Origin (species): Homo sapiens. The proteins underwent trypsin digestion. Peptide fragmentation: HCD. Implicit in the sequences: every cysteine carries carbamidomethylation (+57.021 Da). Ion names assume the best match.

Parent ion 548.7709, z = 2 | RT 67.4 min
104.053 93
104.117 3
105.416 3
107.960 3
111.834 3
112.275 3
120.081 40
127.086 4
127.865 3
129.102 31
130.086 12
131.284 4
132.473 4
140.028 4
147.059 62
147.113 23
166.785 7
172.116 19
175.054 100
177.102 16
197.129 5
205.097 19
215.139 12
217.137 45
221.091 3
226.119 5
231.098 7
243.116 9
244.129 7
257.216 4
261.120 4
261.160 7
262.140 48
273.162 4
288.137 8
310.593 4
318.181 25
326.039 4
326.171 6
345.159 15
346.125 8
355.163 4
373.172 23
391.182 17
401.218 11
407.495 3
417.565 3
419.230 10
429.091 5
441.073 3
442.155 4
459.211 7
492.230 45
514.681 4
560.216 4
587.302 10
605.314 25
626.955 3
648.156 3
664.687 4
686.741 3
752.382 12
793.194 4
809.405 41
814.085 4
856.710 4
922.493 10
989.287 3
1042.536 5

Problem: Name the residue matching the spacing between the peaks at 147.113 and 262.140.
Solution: The distance between the peaks is 115.027, which fits the residue mass of aspartate (D), 115.027.

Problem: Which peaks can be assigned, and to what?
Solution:
- immonium M, 104.053
- immonium F, 120.081
- y1-H2O, 129.102
- y1-NH3, 130.086
- a1, 147.059
- y1, 147.113
- b1, 175.054
- internal GF-CO, 177.102
- internal LT-H2O, 197.129
- internal GF, 205.097
- internal LT, 215.139
- internal TE, 231.098
- y2-H2O, 244.129
- internal FL, 261.160
- y2, 262.140
- b2, 288.137
- internal IGF, 318.181
- b3, 345.159
- internal TED, 346.125
- y3-H2O, 373.172
- y3, 391.182
- internal GFLT, 419.230
- internal LTED, 459.211
- b4, 492.230
- b5-H2O, 587.302
- b5, 605.314
- y6, 752.382
- y7, 809.405
- y8, 922.493

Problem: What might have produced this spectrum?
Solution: (carb)-MIGFLTEDK, near certain